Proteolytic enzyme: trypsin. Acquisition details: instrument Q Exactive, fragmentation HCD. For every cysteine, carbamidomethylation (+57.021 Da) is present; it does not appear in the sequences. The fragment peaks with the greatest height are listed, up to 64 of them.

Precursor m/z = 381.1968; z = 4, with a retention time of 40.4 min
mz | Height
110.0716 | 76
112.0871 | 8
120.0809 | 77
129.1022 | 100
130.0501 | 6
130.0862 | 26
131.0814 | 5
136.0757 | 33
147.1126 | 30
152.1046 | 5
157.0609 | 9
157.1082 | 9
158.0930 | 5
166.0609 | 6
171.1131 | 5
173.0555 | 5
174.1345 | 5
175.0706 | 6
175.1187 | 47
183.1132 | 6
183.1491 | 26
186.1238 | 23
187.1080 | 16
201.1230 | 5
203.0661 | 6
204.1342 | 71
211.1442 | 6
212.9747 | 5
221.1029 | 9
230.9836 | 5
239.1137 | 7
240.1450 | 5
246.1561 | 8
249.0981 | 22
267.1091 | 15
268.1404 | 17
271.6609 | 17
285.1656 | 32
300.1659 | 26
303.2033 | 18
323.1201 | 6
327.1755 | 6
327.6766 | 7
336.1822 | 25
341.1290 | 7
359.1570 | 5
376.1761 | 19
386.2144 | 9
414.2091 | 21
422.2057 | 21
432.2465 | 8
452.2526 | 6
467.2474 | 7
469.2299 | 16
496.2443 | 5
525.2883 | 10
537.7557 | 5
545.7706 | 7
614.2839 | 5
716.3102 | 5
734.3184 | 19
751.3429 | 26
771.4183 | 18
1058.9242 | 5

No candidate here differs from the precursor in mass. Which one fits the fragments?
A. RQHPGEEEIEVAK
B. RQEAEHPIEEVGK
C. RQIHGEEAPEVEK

Option B: RQEAEHPIEEVGK.

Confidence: 0.99
Peak identities:
147.11 y1
204.13 y2
303.20 y3
152.10 y3++
432.25 y4
771.42 y7
386.21 y7++
285.17 b2
414.21 b3
614.28 b5
751.34 b6
376.18 b6++
545.77 b9++
129.10 y1-H2O
130.09 y1-NH3
186.12 y2-H2O
187.11 y2-NH3
268.14 b2-NH3
734.32 b6-NH3
469.23 internal PIEE
110.07 immonium H
112.09 immonium R-NH3